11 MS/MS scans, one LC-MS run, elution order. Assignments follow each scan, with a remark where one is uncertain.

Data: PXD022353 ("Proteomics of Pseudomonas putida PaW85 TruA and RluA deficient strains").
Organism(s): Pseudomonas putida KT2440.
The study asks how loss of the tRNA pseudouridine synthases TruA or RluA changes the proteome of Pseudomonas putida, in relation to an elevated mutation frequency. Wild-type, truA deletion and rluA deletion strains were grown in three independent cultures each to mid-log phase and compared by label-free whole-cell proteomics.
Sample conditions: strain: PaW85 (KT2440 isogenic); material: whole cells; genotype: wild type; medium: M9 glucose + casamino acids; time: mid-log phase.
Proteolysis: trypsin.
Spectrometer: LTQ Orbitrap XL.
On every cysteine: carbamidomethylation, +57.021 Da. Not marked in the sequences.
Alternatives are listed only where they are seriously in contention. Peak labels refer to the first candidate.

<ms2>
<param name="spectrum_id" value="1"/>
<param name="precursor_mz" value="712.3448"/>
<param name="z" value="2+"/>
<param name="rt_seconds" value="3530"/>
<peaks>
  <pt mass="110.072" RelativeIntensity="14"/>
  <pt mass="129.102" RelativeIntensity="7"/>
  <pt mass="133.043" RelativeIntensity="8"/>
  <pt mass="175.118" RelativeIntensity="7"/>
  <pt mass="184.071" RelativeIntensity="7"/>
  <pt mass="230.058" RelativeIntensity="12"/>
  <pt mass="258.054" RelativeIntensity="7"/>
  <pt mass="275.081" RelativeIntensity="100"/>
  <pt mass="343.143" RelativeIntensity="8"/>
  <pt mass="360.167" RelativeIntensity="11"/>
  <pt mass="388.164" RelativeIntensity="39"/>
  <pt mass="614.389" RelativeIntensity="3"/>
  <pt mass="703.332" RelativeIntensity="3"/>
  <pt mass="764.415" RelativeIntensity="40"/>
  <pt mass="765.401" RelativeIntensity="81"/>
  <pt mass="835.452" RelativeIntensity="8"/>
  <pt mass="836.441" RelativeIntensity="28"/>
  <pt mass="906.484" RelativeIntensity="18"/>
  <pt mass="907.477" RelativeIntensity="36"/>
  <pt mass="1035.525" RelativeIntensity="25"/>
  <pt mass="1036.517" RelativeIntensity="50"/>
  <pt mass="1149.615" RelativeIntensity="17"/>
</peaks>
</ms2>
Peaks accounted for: 110.072 is immonium H | 133.043 is a1 | 175.118 is y1 | 258.054 is b2-NH3 | 275.081 is b2 | 360.167 is a3 | 388.164 is b3 | 703.332 is prec-H2O++ | 765.401 is y7 | 836.441 is y8 | 907.477 is y9 | 1036.517 is y10 | 1149.615 is y11
Proposed peptide: CNIEAAPGIHGQ(deam)R
Estimated confidence: likely

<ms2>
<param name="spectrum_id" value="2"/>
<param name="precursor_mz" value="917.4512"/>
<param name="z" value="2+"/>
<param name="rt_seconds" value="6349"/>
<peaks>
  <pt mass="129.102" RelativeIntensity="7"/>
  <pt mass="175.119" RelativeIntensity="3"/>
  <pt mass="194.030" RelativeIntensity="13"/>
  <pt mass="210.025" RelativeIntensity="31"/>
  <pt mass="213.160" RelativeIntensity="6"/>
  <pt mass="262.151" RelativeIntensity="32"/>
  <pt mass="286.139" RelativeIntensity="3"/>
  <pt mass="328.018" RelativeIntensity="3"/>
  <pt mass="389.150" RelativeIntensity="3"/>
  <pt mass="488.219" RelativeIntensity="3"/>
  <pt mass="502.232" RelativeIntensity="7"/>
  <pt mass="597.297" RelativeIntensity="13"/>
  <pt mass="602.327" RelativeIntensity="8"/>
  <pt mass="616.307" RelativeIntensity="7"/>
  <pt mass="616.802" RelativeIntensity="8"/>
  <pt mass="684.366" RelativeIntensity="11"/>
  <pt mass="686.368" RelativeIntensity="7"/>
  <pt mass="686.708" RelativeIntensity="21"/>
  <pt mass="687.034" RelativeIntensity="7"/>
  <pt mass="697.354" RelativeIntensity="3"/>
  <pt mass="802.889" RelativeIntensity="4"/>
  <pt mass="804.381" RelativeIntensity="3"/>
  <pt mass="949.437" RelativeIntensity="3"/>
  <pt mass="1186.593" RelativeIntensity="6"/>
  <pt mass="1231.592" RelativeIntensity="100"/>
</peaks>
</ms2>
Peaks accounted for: 175.119 is y1 | 262.151 is y2 | 286.139 is b3 | 389.150 is int. EGMA | 488.219 is b5 | 616.307 is y11++ | 804.381 is y7 | 1231.592 is y11
Proposed peptide: VEGMALPSKDALNEDSR at M+2
Estimated confidence: very likely
Share of listed intensity explained: 49% | From protein: Uncharacterized protein (PP_1828, Q88LU9) | Protein positions: 134-150 | Organism: Pseudomonas putida | Order not fixed by the main ion series: V1-G3, M4-A5, P7-D10, A11-D15

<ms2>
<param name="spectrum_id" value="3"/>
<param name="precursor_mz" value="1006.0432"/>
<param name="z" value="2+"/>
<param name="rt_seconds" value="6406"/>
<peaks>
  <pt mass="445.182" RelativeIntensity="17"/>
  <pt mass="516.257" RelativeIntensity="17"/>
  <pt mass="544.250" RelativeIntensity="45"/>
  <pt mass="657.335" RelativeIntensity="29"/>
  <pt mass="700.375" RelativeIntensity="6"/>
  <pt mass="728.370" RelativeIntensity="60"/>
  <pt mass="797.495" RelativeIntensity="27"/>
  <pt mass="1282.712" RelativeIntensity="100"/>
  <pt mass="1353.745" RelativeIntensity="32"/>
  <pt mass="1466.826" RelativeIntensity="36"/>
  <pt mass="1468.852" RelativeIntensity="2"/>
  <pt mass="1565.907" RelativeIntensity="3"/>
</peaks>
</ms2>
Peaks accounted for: 445.182 is b4 | 516.257 is a5 | 544.250 is b5 | 657.335 is b6 | 700.375 is a7 | 728.370 is b7 | 797.495 is y7 | 1282.712 is y12 | 1353.745 is y13 | 1466.826 is y14 | 1565.907 is y15
Proposed peptide: GYSHVLAPATTN(deam)GKNILPR at M+1
Estimated confidence: very likely
Share of listed intensity explained: 99% | From protein: Electron transfer flavoprotein subunit alpha (etfA, Q88F97) | Protein positions: 83-101 | Organism: Pseudomonas putida | Order not fixed by the main ion series: G1-H4, P8-N12, G13-R19

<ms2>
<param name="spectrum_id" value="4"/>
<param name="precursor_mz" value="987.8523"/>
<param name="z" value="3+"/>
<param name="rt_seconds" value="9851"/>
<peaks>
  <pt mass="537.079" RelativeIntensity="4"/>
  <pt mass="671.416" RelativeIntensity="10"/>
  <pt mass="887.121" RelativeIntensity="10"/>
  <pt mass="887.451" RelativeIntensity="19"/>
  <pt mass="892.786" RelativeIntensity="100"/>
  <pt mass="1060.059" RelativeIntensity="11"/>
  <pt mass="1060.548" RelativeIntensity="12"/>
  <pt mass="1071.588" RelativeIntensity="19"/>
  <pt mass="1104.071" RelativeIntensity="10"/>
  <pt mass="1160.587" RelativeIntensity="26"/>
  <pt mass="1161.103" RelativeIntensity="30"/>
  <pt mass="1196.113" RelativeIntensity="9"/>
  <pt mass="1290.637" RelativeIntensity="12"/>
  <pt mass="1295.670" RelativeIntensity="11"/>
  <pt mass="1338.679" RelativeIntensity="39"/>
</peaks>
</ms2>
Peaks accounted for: 671.416 is y6 | 892.786 is y26+++ | 1060.059 is y20++ | 1071.588 is y10 | 1160.587 is y22++ | 1196.113 is y23++ | 1295.670 is y12 | 1338.679 is y26++
Proposed peptide: LGLPSTANSGGVHNLFVSHGVEDQAALIR at M+2
Estimated confidence: likely
Other candidates: LGLPSTANAGGVHNLYVSHGVEDQAALIR at M+2 - long shot
More than one peptide fits the precursor and some of the fragments.

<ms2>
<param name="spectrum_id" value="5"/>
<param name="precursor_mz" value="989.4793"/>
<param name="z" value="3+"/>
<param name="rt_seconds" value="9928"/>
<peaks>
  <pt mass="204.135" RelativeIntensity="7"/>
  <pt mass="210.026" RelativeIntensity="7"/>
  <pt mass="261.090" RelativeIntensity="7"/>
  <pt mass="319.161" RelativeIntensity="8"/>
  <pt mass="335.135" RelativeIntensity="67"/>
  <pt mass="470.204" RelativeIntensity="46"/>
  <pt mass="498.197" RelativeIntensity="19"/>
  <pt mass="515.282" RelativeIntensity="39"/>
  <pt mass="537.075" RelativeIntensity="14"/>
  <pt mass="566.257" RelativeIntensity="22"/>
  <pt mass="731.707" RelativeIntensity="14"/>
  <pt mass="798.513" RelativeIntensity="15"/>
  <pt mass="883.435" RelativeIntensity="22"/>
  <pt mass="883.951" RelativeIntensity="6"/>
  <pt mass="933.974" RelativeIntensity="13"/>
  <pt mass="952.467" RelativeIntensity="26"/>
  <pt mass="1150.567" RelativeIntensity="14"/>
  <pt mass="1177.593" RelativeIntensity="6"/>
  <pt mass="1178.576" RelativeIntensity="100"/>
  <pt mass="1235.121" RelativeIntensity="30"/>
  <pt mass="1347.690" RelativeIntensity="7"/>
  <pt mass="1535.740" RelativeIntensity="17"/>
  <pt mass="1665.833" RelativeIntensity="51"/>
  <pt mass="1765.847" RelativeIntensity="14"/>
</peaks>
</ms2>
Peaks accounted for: 204.135 is y2 | 319.161 is y3 | 335.135 is b3 | 470.204 is a4 | 498.197 is b4 | 515.282 is y5 | 883.435 is y16++ | 933.974 is y17++ | 1178.576 is y22++ | 1235.121 is y23++
Proposed peptide: YGNYIGGEFVTPVKGQYFENTSPVN(deam)GK
Estimated confidence: very likely
Mass error: +0.9 ppm | Share of listed intensity explained: 62% | From protein: Aldehyde dehydrogenase (aldB-I, Q88QE9) | Protein positions: 19-45 | Organism: Pseudomonas putida | Order not fixed by the main ion series: Y1-N3, G6-V10, P12-S22, P23-V24, G26-K27

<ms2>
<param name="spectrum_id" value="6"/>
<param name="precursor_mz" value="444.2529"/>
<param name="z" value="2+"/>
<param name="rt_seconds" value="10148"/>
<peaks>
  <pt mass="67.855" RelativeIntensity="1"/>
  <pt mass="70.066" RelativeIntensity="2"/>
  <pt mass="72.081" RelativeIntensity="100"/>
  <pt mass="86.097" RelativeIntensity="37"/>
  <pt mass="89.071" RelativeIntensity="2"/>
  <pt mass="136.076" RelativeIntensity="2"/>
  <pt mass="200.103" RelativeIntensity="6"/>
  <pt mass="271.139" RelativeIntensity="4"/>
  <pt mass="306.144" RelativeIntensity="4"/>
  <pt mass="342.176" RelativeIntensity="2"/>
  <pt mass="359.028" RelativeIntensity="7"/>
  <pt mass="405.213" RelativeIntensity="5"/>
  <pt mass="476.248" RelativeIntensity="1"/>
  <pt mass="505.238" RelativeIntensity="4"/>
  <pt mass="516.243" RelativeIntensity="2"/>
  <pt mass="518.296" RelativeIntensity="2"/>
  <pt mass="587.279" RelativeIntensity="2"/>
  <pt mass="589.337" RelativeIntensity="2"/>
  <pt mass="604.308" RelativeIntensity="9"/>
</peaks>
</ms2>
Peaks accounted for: none
Proposed peptide: not identified

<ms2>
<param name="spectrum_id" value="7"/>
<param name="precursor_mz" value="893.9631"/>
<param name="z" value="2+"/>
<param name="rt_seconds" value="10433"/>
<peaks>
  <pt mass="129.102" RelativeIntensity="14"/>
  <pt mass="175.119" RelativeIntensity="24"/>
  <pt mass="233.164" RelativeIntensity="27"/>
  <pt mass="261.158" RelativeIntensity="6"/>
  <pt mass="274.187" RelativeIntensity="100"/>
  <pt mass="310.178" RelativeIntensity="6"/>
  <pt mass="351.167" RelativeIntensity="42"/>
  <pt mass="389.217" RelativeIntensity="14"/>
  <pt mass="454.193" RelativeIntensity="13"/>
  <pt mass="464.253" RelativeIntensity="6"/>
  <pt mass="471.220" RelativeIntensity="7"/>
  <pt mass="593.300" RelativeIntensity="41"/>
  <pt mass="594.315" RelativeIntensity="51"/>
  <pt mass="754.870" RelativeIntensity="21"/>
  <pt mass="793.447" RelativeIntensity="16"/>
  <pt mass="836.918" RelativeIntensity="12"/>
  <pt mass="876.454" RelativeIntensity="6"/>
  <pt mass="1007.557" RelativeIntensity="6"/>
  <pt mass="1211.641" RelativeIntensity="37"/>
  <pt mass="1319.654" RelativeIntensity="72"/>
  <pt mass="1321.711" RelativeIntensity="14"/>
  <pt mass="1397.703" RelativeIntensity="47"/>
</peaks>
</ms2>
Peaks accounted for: 175.119 is y1 | 233.164 is a2 | 261.158 is b2 | 274.187 is y2 | 389.217 is b3 | 754.870 is y13-NH3++ | 793.447 is y6 | 836.918 is y14++ | 1007.557 is y8 | 1211.641 is y10 | 1397.703 is b12
Proposed peptide: IFQGEGFDVYLKDVR at M+1
Estimated confidence: near certain
Share of listed intensity explained: 53% | From protein: Ribosomal RNA large subunit methyltransferase E (rlmE, Q88DV0) | Protein positions: 163-177 | Organism: Pseudomonas putida | Order not fixed by the main ion series: G4-E5, G6-F7, D8-V9, Y10-K12

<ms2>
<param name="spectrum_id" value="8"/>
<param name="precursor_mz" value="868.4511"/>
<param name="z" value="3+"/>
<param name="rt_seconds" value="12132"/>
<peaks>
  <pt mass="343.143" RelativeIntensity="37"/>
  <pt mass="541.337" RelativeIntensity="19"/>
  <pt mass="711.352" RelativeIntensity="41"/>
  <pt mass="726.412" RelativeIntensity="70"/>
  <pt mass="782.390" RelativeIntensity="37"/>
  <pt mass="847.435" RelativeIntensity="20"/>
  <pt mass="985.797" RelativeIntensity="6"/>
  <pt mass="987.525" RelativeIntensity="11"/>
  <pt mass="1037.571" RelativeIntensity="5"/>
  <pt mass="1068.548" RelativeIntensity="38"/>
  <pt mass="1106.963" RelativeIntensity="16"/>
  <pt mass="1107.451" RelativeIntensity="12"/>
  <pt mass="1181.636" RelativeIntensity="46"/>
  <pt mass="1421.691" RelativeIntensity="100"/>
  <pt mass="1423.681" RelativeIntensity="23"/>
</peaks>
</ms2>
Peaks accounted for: 343.143 is int. PMN | 541.337 is b5 | 711.352 is y12++ | 726.412 is b7 | 847.435 is y7 | 1068.548 is b10 | 1181.636 is b11 | 1421.691 is y12
Proposed peptide: KAELVGQPMNLPSGFWDNHLHLV at M+1
Estimated confidence: toss-up

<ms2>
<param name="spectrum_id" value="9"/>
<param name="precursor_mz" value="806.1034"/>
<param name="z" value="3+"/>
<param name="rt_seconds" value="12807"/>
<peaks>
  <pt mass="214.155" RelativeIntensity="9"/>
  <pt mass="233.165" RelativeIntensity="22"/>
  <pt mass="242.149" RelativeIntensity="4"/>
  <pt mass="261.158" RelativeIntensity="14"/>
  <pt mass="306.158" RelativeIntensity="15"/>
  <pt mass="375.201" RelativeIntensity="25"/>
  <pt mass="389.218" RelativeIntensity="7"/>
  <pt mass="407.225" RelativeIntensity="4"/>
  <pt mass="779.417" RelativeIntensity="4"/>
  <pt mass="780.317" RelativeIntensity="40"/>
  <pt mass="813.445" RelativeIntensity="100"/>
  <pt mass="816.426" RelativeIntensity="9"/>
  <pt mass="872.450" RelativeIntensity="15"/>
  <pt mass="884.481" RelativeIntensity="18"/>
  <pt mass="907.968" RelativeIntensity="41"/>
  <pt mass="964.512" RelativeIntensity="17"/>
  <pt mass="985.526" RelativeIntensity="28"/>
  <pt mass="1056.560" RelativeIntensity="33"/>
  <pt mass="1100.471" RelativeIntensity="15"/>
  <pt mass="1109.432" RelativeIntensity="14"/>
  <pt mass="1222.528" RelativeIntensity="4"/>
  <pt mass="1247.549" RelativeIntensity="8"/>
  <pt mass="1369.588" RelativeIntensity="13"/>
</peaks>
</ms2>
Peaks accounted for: 233.165 is a2 | 242.149 is int. IAG | 261.158 is b2 | 375.201 is b3 | 779.417 is y14++ | 872.450 is y16++ | 907.968 is y17++ | 964.512 is y18++
Proposed peptide: FLNLIAGEPDISRVPIMIDSSK at M+1
Estimated confidence: very likely
Share of listed intensity explained: 31% | From protein: Methionine synthase (metH, Q88KB5) | Protein positions: 419-440 | Organism: Pseudomonas putida | Order not fixed by the main ion series: F1-L2, G7-E8, P9-K22

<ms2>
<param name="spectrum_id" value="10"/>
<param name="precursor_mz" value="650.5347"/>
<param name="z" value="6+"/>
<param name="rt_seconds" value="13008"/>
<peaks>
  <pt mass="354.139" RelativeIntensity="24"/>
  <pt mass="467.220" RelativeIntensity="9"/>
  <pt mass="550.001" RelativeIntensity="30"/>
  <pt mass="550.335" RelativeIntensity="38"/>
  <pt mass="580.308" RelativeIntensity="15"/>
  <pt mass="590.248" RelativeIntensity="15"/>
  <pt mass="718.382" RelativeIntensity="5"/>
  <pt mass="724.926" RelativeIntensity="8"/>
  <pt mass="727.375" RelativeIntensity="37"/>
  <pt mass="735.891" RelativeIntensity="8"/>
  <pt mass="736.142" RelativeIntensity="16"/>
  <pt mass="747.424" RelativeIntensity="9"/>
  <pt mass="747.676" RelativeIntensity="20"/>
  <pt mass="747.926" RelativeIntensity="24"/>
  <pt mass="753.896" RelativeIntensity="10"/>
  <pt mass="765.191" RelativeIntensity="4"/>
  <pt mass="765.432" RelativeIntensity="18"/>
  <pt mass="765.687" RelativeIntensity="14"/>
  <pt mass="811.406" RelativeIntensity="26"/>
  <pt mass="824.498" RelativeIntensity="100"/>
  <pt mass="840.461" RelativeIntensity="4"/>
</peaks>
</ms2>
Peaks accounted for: 354.139 is b3 | 467.220 is b4 | 550.001 is y14+++ | 550.335 is y14+++ isotope | 580.308 is b5 | 727.375 is b6 | 824.498 is y14++ | 840.461 is b7
Proposed peptide: TDHILFIASGAFHLSKPSDLVPELQGRLPIRVELK at M+1
Estimated confidence: toss-up

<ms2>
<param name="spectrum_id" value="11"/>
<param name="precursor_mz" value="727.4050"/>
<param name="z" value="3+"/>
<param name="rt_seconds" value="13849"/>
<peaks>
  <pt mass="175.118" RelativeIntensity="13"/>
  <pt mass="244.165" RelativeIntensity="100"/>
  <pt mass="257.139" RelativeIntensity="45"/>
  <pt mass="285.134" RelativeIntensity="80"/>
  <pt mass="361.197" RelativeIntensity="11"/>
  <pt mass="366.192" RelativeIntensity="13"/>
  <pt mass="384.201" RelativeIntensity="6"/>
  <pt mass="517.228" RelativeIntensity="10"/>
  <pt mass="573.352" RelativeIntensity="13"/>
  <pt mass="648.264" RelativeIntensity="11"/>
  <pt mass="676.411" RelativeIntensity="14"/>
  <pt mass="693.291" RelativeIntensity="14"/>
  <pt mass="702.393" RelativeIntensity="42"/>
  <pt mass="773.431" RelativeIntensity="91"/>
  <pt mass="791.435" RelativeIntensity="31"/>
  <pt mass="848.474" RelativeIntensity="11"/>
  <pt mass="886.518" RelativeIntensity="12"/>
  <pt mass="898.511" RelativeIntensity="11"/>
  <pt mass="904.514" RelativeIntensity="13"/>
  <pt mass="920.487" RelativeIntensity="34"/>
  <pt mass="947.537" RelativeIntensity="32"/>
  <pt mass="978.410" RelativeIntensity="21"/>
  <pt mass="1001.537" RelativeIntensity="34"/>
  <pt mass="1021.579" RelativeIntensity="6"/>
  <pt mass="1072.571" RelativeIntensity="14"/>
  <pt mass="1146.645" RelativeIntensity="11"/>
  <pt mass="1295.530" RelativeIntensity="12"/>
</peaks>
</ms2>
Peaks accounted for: 175.118 is y1 | 676.411 is y6 | 773.431 is y7-H2O | 791.435 is y7 | 886.518 is b8-H2O | 904.514 is b8 | 920.487 is y8 | 1146.645 is b10
Proposed peptide: KVLTDLAYLEIEDGAFILR at M+1
Estimated confidence: very likely
Share of listed intensity explained: 31% | From protein: 3-oxoadipate CoA-transferase (atoB, Q88I78) | Protein positions: 170-188 | Organism: Pseudomonas putida | Order not fixed by the main ion series: K1-Y8, L9-E10, G14-L18